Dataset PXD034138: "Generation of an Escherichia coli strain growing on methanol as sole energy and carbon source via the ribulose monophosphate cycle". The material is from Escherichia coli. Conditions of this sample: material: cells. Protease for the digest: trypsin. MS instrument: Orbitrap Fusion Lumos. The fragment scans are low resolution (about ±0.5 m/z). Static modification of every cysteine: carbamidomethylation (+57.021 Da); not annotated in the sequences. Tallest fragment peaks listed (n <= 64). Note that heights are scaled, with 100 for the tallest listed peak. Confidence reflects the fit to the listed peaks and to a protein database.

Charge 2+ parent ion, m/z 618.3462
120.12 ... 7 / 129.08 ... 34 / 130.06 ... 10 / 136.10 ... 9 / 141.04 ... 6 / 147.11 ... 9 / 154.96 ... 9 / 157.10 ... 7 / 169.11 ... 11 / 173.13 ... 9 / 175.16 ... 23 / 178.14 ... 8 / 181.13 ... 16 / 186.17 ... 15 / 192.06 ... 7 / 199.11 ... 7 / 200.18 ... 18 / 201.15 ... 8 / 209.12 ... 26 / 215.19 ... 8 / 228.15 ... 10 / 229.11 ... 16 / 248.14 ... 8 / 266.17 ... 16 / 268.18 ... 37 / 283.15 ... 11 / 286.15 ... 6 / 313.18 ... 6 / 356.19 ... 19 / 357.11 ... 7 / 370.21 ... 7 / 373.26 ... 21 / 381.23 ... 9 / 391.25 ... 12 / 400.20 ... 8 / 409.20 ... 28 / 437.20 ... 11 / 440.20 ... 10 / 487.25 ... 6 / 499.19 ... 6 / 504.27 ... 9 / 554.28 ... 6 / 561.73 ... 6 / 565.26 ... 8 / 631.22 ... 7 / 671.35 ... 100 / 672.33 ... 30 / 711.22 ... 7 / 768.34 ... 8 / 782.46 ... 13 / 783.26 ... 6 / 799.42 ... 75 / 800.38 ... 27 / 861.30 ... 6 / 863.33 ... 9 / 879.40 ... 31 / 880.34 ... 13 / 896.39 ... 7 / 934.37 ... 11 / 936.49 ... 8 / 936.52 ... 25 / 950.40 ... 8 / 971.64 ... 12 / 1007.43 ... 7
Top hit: LDAHKGQLPTR (confident, 99%)
Mods: none | Elemental formula: C53H90N18O16 | Calculated mass: 1234.6782 Da | Mass error: -0.3 ppm | Matched intensity: 49% | Backbone bonds with an ion: 7 of 10 | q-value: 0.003 | Source protein: Aconitate hydratase B (acnB, P36683) | Residues: 724-734 | Organism: Escherichia coli | Measured neutral mass: 1234.678 Da | Peptide ends: one end was not made by the enzyme
Labelled peaks:
  157.10 y1-H2O
  175.16 y1
  229.11 b2
  283.15 b5(2+) or b3-NH3
  356.19 y3-NH3
  373.26 y3
  400.20 y7(2+)
  409.20 a4
  437.20 b4
  504.27 y9(2+)
  561.73 y10(2+)
  565.26 b5
  671.35 y6
  672.33 y6 13C
  782.46 y7-NH3
  783.26 y7-NH3 13C
  799.42 y7
  800.38 y7 13C
  863.33 b8
  936.52 y8
  1007.43 y9